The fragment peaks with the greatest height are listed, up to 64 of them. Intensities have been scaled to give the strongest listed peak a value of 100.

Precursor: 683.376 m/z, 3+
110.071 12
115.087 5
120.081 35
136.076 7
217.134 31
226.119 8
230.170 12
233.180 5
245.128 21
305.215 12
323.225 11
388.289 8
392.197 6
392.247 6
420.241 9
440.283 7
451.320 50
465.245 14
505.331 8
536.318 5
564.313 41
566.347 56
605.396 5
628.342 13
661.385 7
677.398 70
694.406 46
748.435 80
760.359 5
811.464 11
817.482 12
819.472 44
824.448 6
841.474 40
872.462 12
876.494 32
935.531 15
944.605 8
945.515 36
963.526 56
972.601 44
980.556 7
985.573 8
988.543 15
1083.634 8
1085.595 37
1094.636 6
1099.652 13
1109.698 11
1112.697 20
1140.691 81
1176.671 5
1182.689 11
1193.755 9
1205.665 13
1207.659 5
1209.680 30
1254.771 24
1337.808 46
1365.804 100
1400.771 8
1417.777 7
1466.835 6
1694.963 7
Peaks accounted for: imm F (120.081), PF-CO internal (217.134), PF internal (245.128), whole tag (305.215), PFF internal (392.197), y1 (451.320), b1 (465.245), a2 (536.318), b2 (564.313), y2 (566.347), b3 (677.398), y3 (694.406), b4 (748.435), b5 (819.472), y4-NH3 (824.448), y4 (841.474), b6 (876.494), a7 (935.531), b7-H2O (945.515), b7 (963.526), y5 (988.543), y6 (1085.595)
Shortlist:
#1 [TMTpro]-C[Carbamidomethyl]VLAAGSPFFQDK[TMTpro] - 0.99
PTMs: a TMTpro tag on the N-terminus, carbamidomethylation on C1 and a TMTpro tag on K13; Elemental formula: C81[13C]14H148N18[15N]4O25S; Calculated monoisotopic mass: 2047.1058 Da; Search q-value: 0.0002; Neutral mass: 2047.106 Da; Stretches of unproven order: none

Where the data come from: Species sampled: Rattus norvegicus. Sample conditions: material: hippocampus; time: young adult (8 weeks old at start); tmt mix: ethanol gavage and water gavage rats; fraction: 14. Enzymatic digestion was performed using trypsin. Acquisition instrument: Q Exactive HF.